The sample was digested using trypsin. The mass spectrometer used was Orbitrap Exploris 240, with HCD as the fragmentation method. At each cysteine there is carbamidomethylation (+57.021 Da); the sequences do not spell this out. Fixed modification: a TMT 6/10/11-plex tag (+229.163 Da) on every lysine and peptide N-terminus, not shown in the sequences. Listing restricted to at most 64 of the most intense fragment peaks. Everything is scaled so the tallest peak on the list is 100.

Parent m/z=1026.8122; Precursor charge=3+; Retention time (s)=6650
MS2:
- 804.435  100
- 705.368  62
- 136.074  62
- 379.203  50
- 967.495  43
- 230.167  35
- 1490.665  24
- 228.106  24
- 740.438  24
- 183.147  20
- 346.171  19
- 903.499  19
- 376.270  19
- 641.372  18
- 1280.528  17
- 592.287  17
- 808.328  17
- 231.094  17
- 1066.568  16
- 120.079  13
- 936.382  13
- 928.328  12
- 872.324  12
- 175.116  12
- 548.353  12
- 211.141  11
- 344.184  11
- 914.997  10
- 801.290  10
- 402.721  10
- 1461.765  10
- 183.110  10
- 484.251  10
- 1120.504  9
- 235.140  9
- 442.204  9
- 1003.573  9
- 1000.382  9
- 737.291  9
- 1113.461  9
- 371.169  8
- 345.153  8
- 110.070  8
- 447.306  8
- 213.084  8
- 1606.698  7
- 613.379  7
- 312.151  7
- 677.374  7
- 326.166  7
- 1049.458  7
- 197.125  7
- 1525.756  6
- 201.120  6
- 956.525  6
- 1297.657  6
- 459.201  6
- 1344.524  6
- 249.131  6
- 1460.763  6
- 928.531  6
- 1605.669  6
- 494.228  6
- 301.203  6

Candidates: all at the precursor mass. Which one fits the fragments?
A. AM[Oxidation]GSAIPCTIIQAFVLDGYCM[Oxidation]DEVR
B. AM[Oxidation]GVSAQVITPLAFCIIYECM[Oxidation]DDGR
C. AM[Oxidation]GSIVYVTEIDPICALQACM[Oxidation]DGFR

Chosen: C (AM[Oxidation]GSIVYVTEIDPICALQACM[Oxidation]DGFR).

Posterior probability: 0.99
Peak annotations: 804.435 [b6] | 705.368 [b5] | 136.074 [imm(Y)] | 379.203 [y3] | 967.495 [b7] | 230.167 [whole tag] | 1490.665 [y13-CH4SO] | 740.438 [b6-CH4SO] | 183.147 [internal-PI-CO] | 903.499 [b7-CH4SO] | 641.372 [b5-CH4SO] | 1280.528 [y11-CH4SO] | 592.287 [b4] | 808.328 [y7-CH4SO] | 231.094 [internal-TE] | 1066.568 [b8] | 120.079 [imm(F)] | 936.382 [y8-CH4SO] | 872.324 [y7] | 175.116 [y1] | 211.141 [internal-PI] | 801.290 [y6] | 1461.765 [b12-CH4SO isotope] | 183.110 [internal-SI-H2O] | 1120.504 [y10-CH4SO] | 442.204 [internal-PICA] | 1000.382 [y8] | 737.291 [y6-CH4SO] | 1113.461 [y9] | 371.169 [internal-PIC] | 345.153 [internal-ICA] | 213.084 [internal-DP] | 677.374 [a5] | 326.166 [internal-IDP] | 201.120 [internal-SI] | 459.201 [internal-TEID] | 1344.524 [y11] | 1460.763 [b12-CH4SO] | 494.228 [y4] | 301.203 [b1]